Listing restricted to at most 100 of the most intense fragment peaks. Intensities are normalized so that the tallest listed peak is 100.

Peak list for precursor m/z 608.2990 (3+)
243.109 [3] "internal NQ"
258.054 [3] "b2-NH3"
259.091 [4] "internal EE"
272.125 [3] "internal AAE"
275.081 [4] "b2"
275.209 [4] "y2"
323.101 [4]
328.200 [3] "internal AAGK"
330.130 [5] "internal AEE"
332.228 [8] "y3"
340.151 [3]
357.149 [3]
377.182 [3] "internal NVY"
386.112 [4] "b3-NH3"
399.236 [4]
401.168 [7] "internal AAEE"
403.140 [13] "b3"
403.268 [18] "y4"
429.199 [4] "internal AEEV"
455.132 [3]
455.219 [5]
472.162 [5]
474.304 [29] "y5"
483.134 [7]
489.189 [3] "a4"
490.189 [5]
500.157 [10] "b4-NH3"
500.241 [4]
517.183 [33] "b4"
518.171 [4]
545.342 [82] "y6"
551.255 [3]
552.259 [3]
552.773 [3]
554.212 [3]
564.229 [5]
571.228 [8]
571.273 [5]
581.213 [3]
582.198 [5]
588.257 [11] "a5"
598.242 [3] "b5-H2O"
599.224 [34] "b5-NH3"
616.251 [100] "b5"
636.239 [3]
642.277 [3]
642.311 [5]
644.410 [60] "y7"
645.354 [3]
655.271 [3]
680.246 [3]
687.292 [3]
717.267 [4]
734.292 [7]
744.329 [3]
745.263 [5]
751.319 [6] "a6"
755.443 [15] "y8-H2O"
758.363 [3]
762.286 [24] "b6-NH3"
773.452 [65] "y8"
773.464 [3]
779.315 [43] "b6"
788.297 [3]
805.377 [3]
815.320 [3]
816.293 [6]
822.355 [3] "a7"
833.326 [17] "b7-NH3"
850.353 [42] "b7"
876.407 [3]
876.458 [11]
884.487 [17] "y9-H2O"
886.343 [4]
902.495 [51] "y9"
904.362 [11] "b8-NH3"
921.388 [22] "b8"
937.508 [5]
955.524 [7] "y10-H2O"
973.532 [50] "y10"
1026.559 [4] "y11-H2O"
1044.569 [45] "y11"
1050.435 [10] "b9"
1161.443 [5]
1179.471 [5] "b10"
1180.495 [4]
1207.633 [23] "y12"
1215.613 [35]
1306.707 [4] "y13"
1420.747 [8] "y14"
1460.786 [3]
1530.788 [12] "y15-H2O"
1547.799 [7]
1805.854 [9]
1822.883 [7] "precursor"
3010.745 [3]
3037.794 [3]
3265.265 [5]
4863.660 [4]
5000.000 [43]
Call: C(cam)NQNVYAAEEVAAAGKK - 99%
Modifications: carbamidomethylation on C1 | Elemental formula: C76H123N23O27S | Monoisotopic mass: 1821.8679 Da | Explained intensity: 76% | Bond coverage: 14 of 16 | Neutral mass: 1821.875 Da | Residues the ladder does not order: C1-N2

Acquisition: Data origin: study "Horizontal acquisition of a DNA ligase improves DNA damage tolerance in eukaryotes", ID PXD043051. Origin (species): Adineta vaga. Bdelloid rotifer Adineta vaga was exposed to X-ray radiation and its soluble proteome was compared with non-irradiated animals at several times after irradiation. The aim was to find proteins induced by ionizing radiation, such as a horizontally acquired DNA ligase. Sample details: material: whole animal soluble protein extract. Protease used: trypsin. The mass spectrometer was timsTOF Pro.